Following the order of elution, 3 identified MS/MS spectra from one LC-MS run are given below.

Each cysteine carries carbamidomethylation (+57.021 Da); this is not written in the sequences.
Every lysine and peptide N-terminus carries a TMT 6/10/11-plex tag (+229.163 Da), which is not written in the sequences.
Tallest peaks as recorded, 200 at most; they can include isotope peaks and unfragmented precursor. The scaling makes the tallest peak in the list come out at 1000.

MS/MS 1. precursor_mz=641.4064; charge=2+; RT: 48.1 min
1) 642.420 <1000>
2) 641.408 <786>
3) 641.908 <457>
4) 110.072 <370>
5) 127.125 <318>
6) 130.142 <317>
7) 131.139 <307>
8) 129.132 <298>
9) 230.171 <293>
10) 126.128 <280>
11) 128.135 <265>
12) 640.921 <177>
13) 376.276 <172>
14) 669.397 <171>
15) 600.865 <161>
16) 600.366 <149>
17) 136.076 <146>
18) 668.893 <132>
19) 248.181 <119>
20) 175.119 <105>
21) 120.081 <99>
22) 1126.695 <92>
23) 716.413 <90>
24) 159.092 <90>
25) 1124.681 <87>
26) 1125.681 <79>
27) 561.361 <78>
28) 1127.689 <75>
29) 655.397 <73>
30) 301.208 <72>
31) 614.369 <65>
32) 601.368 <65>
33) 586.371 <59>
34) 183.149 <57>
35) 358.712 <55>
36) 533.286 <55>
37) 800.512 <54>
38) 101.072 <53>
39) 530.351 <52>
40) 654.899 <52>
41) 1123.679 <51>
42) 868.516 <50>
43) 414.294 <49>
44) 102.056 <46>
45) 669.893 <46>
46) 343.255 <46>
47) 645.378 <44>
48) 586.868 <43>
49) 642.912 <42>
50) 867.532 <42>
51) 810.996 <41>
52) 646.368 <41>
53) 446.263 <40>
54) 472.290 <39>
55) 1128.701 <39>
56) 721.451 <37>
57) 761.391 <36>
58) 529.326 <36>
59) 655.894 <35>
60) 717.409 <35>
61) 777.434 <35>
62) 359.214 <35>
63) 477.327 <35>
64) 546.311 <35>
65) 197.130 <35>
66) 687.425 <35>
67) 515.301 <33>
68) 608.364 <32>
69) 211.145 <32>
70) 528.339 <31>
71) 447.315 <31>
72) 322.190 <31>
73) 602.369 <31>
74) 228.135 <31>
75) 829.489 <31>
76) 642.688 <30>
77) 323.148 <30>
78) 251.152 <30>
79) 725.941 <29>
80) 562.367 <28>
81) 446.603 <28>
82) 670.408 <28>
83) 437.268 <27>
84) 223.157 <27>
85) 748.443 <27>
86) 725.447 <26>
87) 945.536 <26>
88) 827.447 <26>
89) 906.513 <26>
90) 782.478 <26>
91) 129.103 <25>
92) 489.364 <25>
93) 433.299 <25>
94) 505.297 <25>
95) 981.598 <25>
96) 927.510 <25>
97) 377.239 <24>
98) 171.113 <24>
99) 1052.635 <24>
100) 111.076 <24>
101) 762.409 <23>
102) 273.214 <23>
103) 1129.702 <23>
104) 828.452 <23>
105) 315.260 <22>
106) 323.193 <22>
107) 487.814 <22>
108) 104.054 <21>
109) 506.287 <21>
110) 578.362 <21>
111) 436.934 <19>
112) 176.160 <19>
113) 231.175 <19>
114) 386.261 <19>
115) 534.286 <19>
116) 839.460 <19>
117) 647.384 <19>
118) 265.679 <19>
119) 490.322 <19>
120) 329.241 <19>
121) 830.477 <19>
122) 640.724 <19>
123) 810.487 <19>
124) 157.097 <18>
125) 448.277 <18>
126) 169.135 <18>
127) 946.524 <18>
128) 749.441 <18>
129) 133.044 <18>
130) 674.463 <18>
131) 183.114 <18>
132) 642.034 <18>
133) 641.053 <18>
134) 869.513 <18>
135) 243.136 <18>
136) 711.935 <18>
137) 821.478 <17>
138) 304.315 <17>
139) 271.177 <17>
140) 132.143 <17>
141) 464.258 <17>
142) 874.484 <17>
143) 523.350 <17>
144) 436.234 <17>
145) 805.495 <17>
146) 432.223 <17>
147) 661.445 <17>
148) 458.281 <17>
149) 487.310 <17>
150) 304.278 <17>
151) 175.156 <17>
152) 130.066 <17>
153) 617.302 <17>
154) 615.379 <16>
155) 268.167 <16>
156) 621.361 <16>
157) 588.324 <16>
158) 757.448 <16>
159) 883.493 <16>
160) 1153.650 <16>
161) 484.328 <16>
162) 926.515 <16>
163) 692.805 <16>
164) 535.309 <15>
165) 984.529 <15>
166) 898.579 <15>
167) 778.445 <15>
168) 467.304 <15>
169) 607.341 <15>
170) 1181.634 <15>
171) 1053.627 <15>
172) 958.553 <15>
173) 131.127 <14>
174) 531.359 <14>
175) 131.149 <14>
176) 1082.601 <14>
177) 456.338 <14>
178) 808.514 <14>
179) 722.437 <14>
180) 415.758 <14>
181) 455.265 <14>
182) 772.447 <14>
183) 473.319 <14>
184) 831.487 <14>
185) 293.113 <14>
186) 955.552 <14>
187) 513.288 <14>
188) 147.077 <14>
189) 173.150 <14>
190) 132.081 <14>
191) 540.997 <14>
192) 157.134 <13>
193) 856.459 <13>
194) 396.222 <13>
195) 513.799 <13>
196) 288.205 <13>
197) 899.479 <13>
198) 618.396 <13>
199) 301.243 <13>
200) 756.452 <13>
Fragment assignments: y1+ +K at 376.276; y2+ +T at 477.327; y3+ +M at 608.364; y4+ +L at 721.451; y5+ +F at 868.516; y6+ +L at 981.598; b1+ +A at 301.208; b2+ +L at 414.294; b3+ +F at 561.361; b5+ +LM at 805.495; a1+ at 273.214; p++ at 641.408; imm. M at 104.054; imm. F at 120.081; cleaved tag at 230.171; reporter ion at 126.128; reporter ion at 127.125; reporter ion at 128.135; reporter ion at 129.132; reporter ion at 130.142; reporter ion at 131.139; reporter ion at 131.149; reporter ion isotope at 132.143; cleaved tag isotope at 231.175; b3+ isotope at 562.367; p++ isotope at 641.908; y5+ isotope at 869.513
Matches:
  ALFLMTK (confidence 90%)
Elemental formula: C55[13C]8H106N10[15N]2O13S
Backbone bonds with an ion: 6 of 6
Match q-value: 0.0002
Source protein: Mitogen-activated protein kinase kinase kinase kinase 3 (Map4k3, Q924I2)

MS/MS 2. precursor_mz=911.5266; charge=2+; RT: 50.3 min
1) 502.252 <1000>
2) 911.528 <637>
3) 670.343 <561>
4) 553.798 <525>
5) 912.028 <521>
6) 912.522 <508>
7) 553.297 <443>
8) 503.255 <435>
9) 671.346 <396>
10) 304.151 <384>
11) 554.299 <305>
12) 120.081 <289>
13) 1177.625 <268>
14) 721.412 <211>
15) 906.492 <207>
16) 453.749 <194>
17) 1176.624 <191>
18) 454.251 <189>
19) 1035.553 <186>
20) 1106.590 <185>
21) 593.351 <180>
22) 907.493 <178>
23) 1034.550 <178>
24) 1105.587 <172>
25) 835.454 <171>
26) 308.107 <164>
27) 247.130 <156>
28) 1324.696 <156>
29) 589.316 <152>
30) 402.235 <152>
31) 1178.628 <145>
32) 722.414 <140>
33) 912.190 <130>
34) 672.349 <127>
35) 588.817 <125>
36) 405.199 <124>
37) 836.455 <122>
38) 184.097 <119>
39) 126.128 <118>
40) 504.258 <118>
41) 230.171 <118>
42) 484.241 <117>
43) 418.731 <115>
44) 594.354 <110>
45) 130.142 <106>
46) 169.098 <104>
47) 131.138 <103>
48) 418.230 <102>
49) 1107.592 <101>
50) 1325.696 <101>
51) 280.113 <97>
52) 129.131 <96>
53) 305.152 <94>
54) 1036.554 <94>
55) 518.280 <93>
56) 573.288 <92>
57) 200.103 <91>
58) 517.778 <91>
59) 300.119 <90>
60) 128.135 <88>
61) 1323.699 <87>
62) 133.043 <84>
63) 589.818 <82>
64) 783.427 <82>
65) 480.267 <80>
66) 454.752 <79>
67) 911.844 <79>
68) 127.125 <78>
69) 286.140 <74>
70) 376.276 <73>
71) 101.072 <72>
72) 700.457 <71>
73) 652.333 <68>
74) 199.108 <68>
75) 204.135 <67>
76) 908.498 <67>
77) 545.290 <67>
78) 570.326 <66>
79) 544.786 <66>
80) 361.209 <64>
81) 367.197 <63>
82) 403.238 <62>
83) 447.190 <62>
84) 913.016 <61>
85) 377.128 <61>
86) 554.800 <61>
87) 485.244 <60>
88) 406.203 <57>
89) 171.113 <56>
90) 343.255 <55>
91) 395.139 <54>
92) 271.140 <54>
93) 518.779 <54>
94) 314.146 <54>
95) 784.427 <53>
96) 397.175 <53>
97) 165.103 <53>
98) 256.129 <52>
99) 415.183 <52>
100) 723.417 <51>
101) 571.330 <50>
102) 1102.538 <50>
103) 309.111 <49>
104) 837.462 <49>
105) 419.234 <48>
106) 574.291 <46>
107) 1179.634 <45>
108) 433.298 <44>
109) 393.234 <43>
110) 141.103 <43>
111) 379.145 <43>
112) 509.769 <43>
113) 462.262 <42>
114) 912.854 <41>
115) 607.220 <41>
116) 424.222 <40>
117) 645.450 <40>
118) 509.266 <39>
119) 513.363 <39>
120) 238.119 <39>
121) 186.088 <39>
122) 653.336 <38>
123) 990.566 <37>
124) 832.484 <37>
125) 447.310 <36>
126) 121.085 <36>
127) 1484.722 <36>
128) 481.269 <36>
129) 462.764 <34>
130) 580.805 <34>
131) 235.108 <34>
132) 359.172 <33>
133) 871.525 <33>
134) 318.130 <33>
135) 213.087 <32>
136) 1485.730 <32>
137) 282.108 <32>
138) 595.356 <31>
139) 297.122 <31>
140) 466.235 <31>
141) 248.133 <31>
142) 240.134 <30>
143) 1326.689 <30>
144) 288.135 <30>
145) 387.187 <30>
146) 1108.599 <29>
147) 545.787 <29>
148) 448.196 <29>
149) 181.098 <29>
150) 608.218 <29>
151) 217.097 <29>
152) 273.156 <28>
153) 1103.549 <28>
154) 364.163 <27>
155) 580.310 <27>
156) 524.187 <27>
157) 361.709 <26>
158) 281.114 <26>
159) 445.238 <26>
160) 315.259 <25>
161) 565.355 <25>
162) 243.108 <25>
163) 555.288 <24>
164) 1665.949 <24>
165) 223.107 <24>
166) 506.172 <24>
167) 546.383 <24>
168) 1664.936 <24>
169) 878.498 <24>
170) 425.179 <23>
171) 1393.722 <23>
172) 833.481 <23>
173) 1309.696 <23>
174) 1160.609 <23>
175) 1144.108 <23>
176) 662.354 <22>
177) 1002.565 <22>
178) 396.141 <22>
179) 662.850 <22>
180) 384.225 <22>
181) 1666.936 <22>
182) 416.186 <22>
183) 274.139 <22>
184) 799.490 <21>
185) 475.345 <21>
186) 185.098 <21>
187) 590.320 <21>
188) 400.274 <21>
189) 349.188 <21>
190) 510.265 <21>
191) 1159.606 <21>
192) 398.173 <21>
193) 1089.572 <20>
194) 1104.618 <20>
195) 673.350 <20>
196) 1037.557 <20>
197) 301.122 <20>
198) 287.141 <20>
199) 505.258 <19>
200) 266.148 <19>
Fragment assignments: y1+ +K at 376.276; y2+ +G at 433.298; y3+ +L at 546.383; y4+ +V at 645.450; y7+ +TED at 990.566; y8+ +D at 1105.587; y8++ at 553.297; y10+ +FG at 1309.696; b1+ +L at 343.255; b2+ +G at 400.274; b3+ +I at 513.363; b6+ +FGD at 832.484; y8-NH3++ at 544.786; a1+ at 315.259; p++ at 911.528; imm. F at 120.081; cleaved tag at 230.171; reporter ion at 126.128; reporter ion at 127.125; reporter ion at 128.135; reporter ion at 129.131; reporter ion at 130.142; reporter ion at 131.138; imm. F isotope at 121.085; y8-NH3++ isotope at 545.290; y8-NH3++ 2nd isotope at 545.787; y8++ isotope at 553.798; y8++ 2nd isotope at 554.299; y8++ 3rd isotope at 554.800; b6+ isotope at 833.481; p++ isotope at 912.028; p++ 2nd isotope at 912.522; p++ 3rd isotope at 913.016; y8+ isotope at 1106.590; y8+ 2nd isotope at 1107.592; y8+ 3rd isotope at 1108.599
Matches:
  LGIFGDTEDVLGK (confidence 90%)
Elemental formula: C77[13C]8H138N16[15N]2O25
Backbone bonds with an ion: 9 of 12
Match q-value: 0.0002
Source protein: Sarcoplasmic/endoplasmic reticulum calcium ATPase 3 (Atp2a3, P18596)

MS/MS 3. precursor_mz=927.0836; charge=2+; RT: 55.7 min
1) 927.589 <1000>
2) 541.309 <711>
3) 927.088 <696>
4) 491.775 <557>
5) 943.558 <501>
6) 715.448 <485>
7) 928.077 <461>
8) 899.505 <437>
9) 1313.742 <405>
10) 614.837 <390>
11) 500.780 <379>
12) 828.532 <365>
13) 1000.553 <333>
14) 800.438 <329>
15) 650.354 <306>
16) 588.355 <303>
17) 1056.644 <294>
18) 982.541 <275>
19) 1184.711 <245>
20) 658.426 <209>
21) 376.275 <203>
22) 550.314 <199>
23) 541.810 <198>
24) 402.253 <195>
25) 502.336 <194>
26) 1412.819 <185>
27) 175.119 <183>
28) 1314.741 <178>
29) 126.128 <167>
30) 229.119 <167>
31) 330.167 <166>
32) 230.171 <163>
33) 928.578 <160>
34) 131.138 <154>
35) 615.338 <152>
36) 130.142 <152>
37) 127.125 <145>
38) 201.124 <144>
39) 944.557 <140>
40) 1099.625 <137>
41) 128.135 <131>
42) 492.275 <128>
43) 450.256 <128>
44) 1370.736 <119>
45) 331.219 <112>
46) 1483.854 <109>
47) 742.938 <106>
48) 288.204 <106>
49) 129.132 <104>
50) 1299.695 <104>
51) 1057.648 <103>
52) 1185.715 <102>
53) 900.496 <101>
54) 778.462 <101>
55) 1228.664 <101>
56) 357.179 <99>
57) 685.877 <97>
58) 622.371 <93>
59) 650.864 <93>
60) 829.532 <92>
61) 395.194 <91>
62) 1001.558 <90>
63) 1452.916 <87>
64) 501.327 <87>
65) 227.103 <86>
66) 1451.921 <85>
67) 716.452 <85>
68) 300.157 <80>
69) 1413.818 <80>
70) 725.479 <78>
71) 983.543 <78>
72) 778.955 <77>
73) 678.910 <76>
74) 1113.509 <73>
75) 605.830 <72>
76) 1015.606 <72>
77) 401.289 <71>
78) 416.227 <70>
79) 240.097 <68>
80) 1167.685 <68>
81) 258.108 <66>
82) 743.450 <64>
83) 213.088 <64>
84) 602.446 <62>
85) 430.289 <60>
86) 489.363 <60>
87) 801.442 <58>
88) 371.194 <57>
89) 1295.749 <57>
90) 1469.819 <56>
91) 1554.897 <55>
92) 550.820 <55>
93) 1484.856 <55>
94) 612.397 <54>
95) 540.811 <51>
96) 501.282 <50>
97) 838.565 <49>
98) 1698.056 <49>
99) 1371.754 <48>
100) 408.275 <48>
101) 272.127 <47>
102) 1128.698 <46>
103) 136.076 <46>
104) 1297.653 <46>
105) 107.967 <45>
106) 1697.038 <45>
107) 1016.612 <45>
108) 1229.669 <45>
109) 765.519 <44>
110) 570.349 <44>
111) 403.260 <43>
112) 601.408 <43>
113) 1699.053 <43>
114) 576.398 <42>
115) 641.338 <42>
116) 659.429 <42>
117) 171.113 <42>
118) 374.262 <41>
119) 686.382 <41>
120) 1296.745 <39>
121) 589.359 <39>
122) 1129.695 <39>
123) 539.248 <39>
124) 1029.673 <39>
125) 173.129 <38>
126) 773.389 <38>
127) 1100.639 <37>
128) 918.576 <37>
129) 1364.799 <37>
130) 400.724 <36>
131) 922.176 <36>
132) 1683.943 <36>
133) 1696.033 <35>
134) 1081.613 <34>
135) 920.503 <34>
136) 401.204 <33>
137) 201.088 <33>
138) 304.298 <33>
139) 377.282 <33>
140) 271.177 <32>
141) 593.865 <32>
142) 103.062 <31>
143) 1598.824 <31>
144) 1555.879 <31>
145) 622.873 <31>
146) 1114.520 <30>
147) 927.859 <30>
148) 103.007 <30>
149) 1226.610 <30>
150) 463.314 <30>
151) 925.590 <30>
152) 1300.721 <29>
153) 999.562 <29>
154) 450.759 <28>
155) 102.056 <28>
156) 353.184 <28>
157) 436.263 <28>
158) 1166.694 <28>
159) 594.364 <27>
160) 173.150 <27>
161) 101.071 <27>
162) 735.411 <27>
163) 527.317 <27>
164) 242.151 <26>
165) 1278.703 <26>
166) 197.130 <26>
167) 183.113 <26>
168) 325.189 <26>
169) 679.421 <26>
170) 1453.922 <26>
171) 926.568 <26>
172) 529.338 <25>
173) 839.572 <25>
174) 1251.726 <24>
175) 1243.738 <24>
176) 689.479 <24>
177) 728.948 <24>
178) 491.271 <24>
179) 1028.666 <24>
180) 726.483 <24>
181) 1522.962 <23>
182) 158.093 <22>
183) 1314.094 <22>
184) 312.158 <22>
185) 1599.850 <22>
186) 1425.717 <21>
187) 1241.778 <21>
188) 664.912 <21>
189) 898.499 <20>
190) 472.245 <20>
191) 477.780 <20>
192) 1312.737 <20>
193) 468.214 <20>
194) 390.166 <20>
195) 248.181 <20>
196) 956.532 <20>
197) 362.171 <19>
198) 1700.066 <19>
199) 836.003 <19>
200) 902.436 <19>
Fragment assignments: y1+ +K at 376.275; y2+ +I at 489.363; y3+ +L at 602.446; y4+ +Y at 765.519; y6+ +SY at 1015.606; y7+ +L at 1128.698; y8+ +L at 1241.778; y10+ +PL at 1451.921; y11+ +A at 1522.962; b1+ +T at 331.219; b2+ +A at 402.253; b4+ +PL at 612.397; b5+ +L at 725.479; b6+ +L at 838.565; b9+ +SYY at 1251.726; b10+ +L at 1364.799; a2+ at 374.262; p-NH3++ at 918.576; p++ at 927.088; imm. Y at 136.076; cleaved tag at 230.171; reporter ion at 126.128; reporter ion at 127.125; reporter ion at 128.135; reporter ion at 129.132; reporter ion at 130.142; reporter ion at 131.138; y1+ isotope at 377.282; b2+ isotope at 403.260; b5+ isotope at 726.483; b6+ isotope at 839.572; p++ isotope at 927.589; y6+ isotope at 1016.612; y7+ isotope at 1129.695; y10+ isotope at 1452.916; y10+ 2nd isotope at 1453.922
Matches:
  TAPLLLSYYLIK (confidence 90%)
Elemental formula: C85[13C]8H151N15[15N]2O21
Backbone bonds with an ion: 9 of 11
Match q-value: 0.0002
Source protein: Nucleoporin 160 (Nup160, D3ZBL6)

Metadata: Species: Rattus norvegicus. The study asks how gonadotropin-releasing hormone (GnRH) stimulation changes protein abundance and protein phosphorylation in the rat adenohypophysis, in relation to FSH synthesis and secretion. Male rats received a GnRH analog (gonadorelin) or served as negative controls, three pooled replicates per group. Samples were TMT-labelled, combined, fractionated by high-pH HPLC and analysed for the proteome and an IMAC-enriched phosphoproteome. Sample details: material: adenohypophysis; multiplexed conditions: negative control and GnRH (gonadorelin) treated. Proteins were cut into peptides with trypsin. Recorded with HCD fragmentation (instrument: Q Exactive HF).